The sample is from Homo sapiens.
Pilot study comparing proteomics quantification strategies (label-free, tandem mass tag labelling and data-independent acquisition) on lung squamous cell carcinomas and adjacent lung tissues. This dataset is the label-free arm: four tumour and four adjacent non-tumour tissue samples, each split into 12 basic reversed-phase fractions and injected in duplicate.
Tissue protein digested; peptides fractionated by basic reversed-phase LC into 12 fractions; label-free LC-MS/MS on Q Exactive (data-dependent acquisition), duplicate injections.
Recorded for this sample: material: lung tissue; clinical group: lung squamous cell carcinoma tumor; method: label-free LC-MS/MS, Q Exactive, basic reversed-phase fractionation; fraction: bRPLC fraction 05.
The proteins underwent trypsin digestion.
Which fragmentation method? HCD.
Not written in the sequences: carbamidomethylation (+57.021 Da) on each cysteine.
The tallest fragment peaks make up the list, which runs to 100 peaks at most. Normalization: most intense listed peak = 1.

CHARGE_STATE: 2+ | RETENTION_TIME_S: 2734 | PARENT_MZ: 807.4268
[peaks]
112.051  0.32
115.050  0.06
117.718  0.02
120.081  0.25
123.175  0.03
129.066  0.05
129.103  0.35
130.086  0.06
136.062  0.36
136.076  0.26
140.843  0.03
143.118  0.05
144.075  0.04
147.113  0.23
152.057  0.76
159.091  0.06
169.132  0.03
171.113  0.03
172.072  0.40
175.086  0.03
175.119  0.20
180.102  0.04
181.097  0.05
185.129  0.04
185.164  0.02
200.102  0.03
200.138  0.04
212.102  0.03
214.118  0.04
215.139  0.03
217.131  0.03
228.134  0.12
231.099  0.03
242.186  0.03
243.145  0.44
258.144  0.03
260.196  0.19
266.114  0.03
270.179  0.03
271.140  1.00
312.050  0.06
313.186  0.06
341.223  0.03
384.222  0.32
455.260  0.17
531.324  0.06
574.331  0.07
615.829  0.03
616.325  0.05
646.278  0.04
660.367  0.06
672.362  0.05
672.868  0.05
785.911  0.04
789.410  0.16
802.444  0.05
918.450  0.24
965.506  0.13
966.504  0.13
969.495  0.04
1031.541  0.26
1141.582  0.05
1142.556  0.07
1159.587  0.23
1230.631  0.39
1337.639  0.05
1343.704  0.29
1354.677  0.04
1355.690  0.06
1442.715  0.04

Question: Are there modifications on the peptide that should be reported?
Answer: Yes, record carbamylation on the N-terminus.

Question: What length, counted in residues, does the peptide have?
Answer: The peptide has 14 residues.

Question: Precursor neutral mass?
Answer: 1612.839 Da, the result of (m/z minus 1.00728) times 2.

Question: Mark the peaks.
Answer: {"147.113": "y1 +K", "260.196": "y2 +L", "531.324": "y4 +RD", "660.367": "y5 +E", "789.410": "y6 +E", "918.450": "y7 +E", "1031.541": "y8 +L", "1159.587": "y9 +Q", "1230.631": "y10 +A", "1343.704": "y11 +L", "672.362": "y11^2+", "115.050": "b1 +[+43.0058]-A", "172.072": "b2 +G", "271.140": "b3 +V", "384.222": "b4 +L", "455.260": "b5 +A", "129.103": "y1-H2O", "130.086": "y1-NH3", "242.186": "y2-H2O", "1141.582": "y9-H2O", "1142.556": "y9-NH3", "1337.639": "b12-NH3", "144.075": "a2", "243.145": "a3", "185.129": "internal LA", "200.102": "internal AQ", "270.179": "internal GVL", "313.186": "internal LAQ", "672.868": "y11^2+ isotope"}

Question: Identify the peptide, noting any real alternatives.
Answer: [+43.0058]-AGVLAQLEEERDLK (99%)

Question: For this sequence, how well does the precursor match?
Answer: Taking 807.4283 as the calculated m/z, the error equals -1.9 ppm.

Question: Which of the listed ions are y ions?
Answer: y1, y2, y4, y5, y6, y7, y8, y9, y10 and y11.